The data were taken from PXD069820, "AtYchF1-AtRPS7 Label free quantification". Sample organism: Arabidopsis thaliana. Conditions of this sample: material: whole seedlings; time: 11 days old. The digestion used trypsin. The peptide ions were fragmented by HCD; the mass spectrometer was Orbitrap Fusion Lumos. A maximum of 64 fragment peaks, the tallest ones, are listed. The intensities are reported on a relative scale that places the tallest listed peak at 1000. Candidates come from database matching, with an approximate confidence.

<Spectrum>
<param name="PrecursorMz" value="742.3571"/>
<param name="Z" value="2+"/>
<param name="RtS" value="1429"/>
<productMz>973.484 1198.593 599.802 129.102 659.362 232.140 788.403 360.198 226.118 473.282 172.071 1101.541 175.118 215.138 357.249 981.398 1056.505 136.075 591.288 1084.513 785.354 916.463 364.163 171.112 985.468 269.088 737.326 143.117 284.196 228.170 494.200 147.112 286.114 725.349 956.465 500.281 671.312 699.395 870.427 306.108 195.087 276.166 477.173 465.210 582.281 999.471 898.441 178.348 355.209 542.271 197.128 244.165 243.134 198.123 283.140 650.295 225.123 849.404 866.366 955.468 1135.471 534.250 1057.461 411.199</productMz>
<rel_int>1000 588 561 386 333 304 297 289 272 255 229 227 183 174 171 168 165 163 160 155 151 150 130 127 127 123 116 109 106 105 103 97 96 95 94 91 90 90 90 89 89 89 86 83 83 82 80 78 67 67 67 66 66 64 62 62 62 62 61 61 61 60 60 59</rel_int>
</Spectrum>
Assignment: GNNPQGQEWLQGR (0.99)
PTMs: none
Molecular formula: C62H94N22O21
Calculated monoisotopic mass: 1482.6964 Da
Precursor error: +2.2 ppm
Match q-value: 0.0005
From protein: 12S seed storage protein CRB (CRB, P15456)
Protein positions: 188-200
Termini: one end was not made by the enzyme
Stretches of unproven order: G1-N2
What each peak is: 172.071 b2; 175.118 y1; 198.123 internal PQ-CO; 226.118 internal PQ; 232.140 y2; 269.088 b3-NH3; 283.140 internal PQG; 286.114 b3; 360.198 y3; 411.199 internal PQGQ; 473.282 y4; 494.200 b5-NH3; 542.271 y9-H2O++; 591.288 y10-NH3++; 599.802 y10++; 659.362 y5; 788.403 y6; 916.463 y7; 955.468 y8-H2O; 956.465 y8-NH3; 973.484 y8; 1084.513 y9-NH3; 1101.541 y9; 1198.593 y10